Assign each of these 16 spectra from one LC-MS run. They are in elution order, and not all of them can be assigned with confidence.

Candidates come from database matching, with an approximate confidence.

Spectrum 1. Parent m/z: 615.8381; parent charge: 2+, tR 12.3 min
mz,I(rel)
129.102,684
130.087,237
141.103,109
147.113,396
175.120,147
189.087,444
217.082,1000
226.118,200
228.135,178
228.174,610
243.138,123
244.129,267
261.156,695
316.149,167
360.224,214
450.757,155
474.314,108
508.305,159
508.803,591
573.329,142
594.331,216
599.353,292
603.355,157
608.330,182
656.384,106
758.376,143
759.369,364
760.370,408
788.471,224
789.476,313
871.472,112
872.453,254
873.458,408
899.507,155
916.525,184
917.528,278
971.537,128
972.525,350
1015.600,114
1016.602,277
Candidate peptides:
#1 SEVQK(+57.02)EIVNK | medium, 65%
#2 SEVQKE(+57.02)IVNK | very low, 5%
Assigned peaks (first sequence): y1-H2O = 129.102 | y1-NH3 = 130.087 | y1 = 147.113 | a2 = 189.087 | b2 = 217.082 | y2-NH3 = 244.129 | y2 = 261.156 | b3 = 316.149 | y3 = 360.224

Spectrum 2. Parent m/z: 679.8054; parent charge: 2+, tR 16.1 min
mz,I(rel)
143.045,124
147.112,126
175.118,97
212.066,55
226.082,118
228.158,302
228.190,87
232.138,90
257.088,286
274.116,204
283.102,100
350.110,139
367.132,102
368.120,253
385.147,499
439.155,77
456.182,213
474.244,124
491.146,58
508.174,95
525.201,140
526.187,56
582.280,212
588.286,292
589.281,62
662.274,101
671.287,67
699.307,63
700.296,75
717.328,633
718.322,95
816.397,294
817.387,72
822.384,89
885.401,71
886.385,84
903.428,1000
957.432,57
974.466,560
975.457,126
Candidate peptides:
#1 (+27.99)-GGNQASVENGNAGR | fairly high, 85%
Error: -0.6 ppm
Bond coverage: 10 of 13
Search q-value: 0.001
Assigned peaks: b2 = 143.045 | y1 = 175.118 | y2 = 232.138 | b3 = 257.088 | b4-H2O = 367.132 | b4-NH3 = 368.120 | b4 = 385.147 | b5-NH3 = 439.155 | b5 = 456.182 | y5 = 474.244 | b6-H2O = 525.201 | b6-NH3 = 526.187 | y6 = 588.286 | precursor-NH3^2 = 671.287 | y7-NH3 = 700.296 | y7 = 717.328 | y8 = 816.397 | y9 = 903.428 | y10-NH3 = 957.432 | y10 = 974.466

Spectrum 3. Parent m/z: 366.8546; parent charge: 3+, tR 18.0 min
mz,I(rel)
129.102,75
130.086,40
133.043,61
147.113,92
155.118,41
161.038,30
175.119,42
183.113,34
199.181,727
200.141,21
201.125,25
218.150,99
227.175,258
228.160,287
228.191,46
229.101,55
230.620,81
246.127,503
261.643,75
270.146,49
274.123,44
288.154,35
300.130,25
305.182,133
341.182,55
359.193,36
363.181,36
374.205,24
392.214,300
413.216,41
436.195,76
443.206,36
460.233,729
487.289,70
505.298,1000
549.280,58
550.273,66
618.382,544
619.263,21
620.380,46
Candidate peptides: unknown

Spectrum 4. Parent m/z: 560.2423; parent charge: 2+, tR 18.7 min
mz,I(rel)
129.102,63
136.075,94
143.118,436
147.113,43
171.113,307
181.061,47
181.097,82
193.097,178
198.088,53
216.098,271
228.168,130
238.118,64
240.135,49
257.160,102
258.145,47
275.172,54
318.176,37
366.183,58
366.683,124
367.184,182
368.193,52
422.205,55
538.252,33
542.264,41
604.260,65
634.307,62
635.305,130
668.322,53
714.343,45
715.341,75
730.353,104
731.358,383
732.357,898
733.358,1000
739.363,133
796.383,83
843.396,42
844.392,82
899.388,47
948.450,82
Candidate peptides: no confident match

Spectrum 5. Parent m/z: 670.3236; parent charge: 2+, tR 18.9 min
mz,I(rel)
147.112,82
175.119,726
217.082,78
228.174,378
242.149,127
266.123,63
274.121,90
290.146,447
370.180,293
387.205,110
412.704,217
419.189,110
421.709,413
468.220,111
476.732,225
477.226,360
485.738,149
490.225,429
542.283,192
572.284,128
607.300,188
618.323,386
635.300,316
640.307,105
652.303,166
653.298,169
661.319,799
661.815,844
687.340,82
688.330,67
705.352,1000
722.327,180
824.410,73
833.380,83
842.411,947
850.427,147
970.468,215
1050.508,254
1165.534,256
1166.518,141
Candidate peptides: unidentified

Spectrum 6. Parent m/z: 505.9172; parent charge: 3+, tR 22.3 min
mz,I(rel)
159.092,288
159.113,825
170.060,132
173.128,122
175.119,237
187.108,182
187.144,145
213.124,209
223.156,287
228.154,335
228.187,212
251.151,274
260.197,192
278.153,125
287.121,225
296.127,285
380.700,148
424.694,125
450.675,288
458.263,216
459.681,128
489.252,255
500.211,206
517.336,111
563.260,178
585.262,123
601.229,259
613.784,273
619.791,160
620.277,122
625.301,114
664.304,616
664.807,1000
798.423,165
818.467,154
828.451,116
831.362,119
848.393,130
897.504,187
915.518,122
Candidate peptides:
#1 HS(-18.01)C(+57.02)PHPSDVLGSLK | very low, 35%
Assigned peaks: y2 = 260.197 | b8^2 = 450.675 | y9^2 = 458.263 | b9^2 = 500.211 | y5 = 517.336 | b11^2 = 585.262 | b5 = 601.229 | y8 = 818.467 | y9-H2O = 897.504 | y9 = 915.518

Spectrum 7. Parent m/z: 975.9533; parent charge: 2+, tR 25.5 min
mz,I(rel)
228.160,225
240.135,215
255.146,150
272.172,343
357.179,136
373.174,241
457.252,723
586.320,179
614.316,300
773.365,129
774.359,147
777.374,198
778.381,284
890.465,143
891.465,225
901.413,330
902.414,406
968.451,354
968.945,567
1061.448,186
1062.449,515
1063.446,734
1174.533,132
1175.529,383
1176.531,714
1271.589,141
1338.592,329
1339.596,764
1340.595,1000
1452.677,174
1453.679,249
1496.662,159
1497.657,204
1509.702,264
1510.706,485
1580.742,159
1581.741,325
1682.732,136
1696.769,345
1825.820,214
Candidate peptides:
#1 KEDAGLYLC(+57.02)GANSDGQPR | low, 40%
Assigned peaks: b2-H2O = 240.135 | y2-NH3 = 255.146 | y2 = 272.172 | int DAGL = 357.179 | b3 = 373.174 | y4 = 457.252 | a6 = 586.320 | b6 = 614.316 | y7 = 773.365 | b7 = 777.374 | b8 = 890.465 | y9 = 901.413 | y10 = 1061.448 | y11 = 1174.533

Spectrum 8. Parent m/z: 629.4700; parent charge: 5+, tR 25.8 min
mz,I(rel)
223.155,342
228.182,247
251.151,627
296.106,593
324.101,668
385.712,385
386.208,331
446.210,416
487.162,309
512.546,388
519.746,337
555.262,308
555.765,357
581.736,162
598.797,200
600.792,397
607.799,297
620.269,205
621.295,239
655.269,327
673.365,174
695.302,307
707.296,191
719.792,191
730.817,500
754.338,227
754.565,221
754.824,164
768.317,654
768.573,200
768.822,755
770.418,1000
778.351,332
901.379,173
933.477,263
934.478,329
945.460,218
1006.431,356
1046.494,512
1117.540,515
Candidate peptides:
#1 AGSIC(+57.02)RPAKDEC(+57.02)DFPEFC(+57.02)TGHSSEC(+57.02)PK as its M+1 isotope | fairly high, 90%
Bond coverage: 8 of 26
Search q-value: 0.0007
Assigned peaks: y13^3 = 512.546 | y10^2 = 581.736 | y5 = 620.269 | y11^2 = 655.269 | y6 = 707.296 | y12^2 = 719.792 | b13^2 = 730.817 | y13^2 = 768.317 | y13^2+i = 768.822 | y8 = 901.379

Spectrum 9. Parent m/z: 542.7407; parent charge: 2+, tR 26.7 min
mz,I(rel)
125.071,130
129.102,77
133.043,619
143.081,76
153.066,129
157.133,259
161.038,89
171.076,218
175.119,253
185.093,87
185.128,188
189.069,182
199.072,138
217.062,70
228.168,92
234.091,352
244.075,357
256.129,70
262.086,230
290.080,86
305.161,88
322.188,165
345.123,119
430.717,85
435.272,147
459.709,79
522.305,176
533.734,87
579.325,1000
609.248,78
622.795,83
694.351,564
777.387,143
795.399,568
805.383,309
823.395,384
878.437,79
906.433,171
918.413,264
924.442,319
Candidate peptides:
#1 C(+57.02)TT(+27.99)DGSLFR | medium, 80%
#2 C(+57.02)T(+27.99)TDGSLFR | very low, 5%
Assigned peaks (first sequence): a1 = 133.043 | y1 = 175.119 | a2 = 234.091 | b2-H2O = 244.075 | b2 = 262.086 | y2-NH3 = 305.161 | y2 = 322.188 | y3 = 435.272 | y4 = 522.305 | precursor-H2O^2 = 533.734 | y5 = 579.325 | y6 = 694.351 | y7-H2O = 805.383 | y7 = 823.395 | y8-H2O = 906.433 | y8 = 924.442

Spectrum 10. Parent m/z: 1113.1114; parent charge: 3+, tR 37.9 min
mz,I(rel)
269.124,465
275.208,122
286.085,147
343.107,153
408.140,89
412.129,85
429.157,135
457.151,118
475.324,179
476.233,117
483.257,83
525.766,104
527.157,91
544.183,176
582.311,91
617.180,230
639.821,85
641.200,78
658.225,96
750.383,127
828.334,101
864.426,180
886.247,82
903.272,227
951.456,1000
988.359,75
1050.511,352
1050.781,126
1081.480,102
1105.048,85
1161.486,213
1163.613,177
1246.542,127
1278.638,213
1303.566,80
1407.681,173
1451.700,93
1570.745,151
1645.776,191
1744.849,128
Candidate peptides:
#1 (+27.99)-C(+57.02)PGNC(+57.02)DNGLC(+57.02)TNSC(+57.02)EYEDLVSNC(+57.02)DSLKK | fairly high, 90%
Error: +0.8 ppm
Bond coverage: 19 of 27
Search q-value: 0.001
Assigned peaks: int PGN = 269.124 | y2 = 275.208 | b2 = 286.085 | b3 = 343.107 | int YED = 408.140 | a4 = 429.157 | b4 = 457.151 | y4 = 475.324 | y8^2 = 476.233 | y9^2 = 525.766 | int PGNC(+57.02)D = 544.183 | y10^2 = 582.311 | b5 = 617.180 | y11^2 = 639.821 | int PGNC(+57.02)DN = 658.225 | y6 = 750.383 | y7 = 864.426 | b8-NH3 = 886.247 | b8 = 903.272 | y8 = 951.456 | y18^2 = 1081.480 | y19^2 = 1161.486 | y10 = 1163.613 | y21^2 = 1246.542 | y11 = 1278.638 | y22^2 = 1303.566 | y12 = 1407.681 | y13 = 1570.745

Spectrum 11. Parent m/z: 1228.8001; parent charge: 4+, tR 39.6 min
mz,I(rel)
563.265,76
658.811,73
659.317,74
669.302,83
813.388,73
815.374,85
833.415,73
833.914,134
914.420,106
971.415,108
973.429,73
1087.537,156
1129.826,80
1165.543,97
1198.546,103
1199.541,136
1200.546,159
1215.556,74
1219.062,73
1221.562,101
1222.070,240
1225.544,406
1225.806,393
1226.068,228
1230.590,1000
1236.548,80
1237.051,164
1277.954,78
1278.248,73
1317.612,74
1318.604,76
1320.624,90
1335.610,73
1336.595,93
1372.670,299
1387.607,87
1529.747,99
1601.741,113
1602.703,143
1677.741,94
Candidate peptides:
#1 RPPNC(+57.02)DIYK(+57.02)DVLHC(+57.02)TNTWNPVC(+57.02)ATDDITYHNIC(+57.02)TFC(+57.02)QQK | very low, 30%
Assigned peaks: y4 = 563.265 | b10^2 = 658.811 | b10^2+i = 659.317 | b13^2 = 833.415 | b13^2+i = 833.914 | y14^2 = 914.420 | y7 = 971.415 | y9 = 1198.546 | y29^3 = 1199.541 | b19^2 = 1221.562 | b19^2+i = 1222.070 | y10 = 1335.610

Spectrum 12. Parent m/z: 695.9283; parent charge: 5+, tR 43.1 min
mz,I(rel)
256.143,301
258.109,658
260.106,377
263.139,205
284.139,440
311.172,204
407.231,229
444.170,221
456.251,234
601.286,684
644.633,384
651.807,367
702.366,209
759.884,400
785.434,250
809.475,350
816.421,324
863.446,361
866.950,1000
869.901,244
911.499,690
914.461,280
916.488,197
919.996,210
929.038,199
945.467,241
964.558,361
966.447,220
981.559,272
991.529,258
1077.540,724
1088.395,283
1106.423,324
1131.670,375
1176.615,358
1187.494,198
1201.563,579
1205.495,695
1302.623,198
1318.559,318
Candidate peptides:
#1 TYHTC(+57.02)TTD(-18.01)GSVLLIPWC(+57.02)SVTPDYDLHGAWK | very low, 10%
#2 TYHTC(+57.02)TT(-18.01)DGSVLLIPWC(+57.02)SVTPDYDLHGAWK | very low, 5%
#3 T(-18.01)YHTC(+57.02)TTDGSVLLIPWC(+57.02)SVTPDYDLHGAWK | very low, 5%
#4 TYHTC(+57.02)T(-18.01)TDGSVLLIPWC(+57.02)SVTPDYDLHGAWK | very low, 5%
Assigned peaks (first sequence): int PWC(+57.02) = 444.170 | y10^2 = 601.286 | y16^3 = 644.633 | y11^2 = 651.807 | y16^2 = 966.447 | b10-H2O = 1088.395 | b10 = 1106.423 | y20-H2O^2 = 1176.615 | b11-H2O = 1187.494 | y10 = 1201.563 | b11 = 1205.495 | y11 = 1302.623 | b12 = 1318.559

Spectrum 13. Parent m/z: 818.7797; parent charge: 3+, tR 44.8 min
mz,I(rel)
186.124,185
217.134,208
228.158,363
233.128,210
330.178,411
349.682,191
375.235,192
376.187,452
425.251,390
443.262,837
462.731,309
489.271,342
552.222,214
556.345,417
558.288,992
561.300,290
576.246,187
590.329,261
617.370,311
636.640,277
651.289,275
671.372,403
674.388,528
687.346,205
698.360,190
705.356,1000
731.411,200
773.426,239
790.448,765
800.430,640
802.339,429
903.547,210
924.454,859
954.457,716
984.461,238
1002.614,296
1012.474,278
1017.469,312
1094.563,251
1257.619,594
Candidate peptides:
#1 AVVH(+57.02)GIVLGVPVPFPIPEPDGC(+57.02)K | very low, 35%
Assigned peaks: b9-H2O^2 = 443.262 | y5 = 576.246 | y7 = 802.339 | b9 = 903.547 | b10 = 1002.614 | y9 = 1012.474

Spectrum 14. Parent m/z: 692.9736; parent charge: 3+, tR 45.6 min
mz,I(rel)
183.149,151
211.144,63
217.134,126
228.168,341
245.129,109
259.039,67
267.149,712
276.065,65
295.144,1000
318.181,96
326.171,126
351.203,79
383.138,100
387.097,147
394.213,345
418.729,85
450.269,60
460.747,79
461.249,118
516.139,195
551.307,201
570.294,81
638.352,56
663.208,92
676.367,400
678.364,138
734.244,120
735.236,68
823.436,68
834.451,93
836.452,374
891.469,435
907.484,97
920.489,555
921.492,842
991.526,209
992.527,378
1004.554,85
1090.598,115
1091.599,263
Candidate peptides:
#1 C(+39.99)DQEFAYC(+57.02)LAPTTYNLK | low, 40%
Assigned peaks: b2 = 259.039 | b3 = 387.097 | y7^2 = 418.729 | b4 = 516.139 | y5 = 638.352 | b5 = 663.208 | b6 = 734.244 | y7 = 836.452 | y8 = 907.484

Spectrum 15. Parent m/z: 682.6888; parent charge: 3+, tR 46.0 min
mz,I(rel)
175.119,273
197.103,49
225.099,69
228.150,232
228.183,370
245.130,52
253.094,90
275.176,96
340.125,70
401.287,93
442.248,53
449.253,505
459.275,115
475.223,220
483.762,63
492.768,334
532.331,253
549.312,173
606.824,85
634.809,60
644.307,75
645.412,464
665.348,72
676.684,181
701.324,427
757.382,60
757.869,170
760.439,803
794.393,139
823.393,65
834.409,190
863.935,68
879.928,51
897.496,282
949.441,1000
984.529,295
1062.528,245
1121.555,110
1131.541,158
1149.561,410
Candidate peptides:
#1 (+26.02)-YLRPYDDISHDLMLLR | medium, 80%
Assigned peaks: y1 = 175.119 | int SH-CO = 197.103 | int SH = 225.099 | int LM = 245.130 | int HD = 253.094 | a2 = 275.176 | int SHD = 340.125 | y3 = 401.287 | b3-NH3 = 442.248 | y7^2 = 449.253 | b3 = 459.275 | b7^2 = 475.223 | y8-H2O^2 = 483.762 | y8^2 = 492.768 | y4 = 532.331 | y9^2 = 549.312 | y10^2 = 606.824 | b10-H2O^2 = 634.809 | y5 = 645.412 | precursor-H2O^3 = 676.684 | b11^2 = 701.324 | b12^2 = 757.869 | y6 = 760.439 | y13^2 = 794.393 | b13^2 = 823.393 | b6 = 834.409 | y14-NH3^2 = 863.935 | b14^2 = 879.928 | y7 = 897.496 | b7 = 949.441 | y8 = 984.529 | b8 = 1062.528 | a9 = 1121.555 | b9-H2O = 1131.541 | b9 = 1149.561

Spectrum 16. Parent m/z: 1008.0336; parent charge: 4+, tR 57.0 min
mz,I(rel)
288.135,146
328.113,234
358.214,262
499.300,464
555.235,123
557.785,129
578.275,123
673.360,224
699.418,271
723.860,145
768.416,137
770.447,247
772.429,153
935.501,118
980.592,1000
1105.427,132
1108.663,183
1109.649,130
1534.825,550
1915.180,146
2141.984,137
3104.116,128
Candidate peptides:
#1 TWQAATTTLSASNLIYPIFVTDVPDDVQPIASLPGVAR as its M+1 isotope | low, 60%
Assigned peaks: b2 = 288.135 | int PDD = 328.113 | int PIF = 358.214 | y5 = 499.300 | int PIFVTD = 673.360 | y7 = 699.418 | y8 = 770.447 | y10 = 980.592 | y11 = 1108.663 | y15 = 1534.825

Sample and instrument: Taxonomy: Equus caballus. Paired proteomic comparison of seminal plasma and spermatozoa fractions obtained from the same ejaculates of adult stallions. The aim is to compare abundance-based functional specialization between the two semen compartments. Sample details: material: seminal plasma. Cleaved with trypsin. Run on Q Exactive HF, fragmented with HCD.